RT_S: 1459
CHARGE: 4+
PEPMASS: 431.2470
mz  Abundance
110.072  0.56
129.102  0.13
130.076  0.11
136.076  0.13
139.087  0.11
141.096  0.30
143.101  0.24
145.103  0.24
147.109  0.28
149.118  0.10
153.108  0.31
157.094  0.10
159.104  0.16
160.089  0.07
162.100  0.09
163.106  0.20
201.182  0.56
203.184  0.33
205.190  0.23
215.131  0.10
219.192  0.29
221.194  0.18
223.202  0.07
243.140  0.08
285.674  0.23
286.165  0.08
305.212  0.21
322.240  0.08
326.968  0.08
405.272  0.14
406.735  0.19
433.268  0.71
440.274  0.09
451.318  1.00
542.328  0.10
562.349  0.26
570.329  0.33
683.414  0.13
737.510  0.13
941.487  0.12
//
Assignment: [+304.2054]-QHLEETTQK[+304.2054]
Assignment confidence: 99%
Runners-up: n/a
Mods: an iTRAQ 8-plex tag on the N-terminus and an iTRAQ 8-plex tag on K9 | Elemental formula: C60[13C]14H124N20[15N]2O24 | Monoisotopic mass: 1720.9569 Da | Bond coverage: 6 of 8 | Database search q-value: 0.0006 | Organism: Homo sapiens | Neutral mass: 1720.959 Da | Order not fixed by the main ion series: T6-Q8
Peak assignments: 451.318 -> y1, 433.268 -> b1, 110.072 -> immonium H, 570.329 -> b2, 562.349 -> y2-NH3, 285.674 -> b2²⁺, 305.212 -> whole tag, 406.735 -> b4²⁺, 405.272 -> a1, 683.414 -> b3, 941.487 -> b5, 542.328 -> a2

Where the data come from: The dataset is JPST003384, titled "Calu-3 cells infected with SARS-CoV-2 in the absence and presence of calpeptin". The sample material stems from Homo sapiens. Enzymatic digestion was performed using trypsin. For these measurements the instrument was TripleTOF 5600.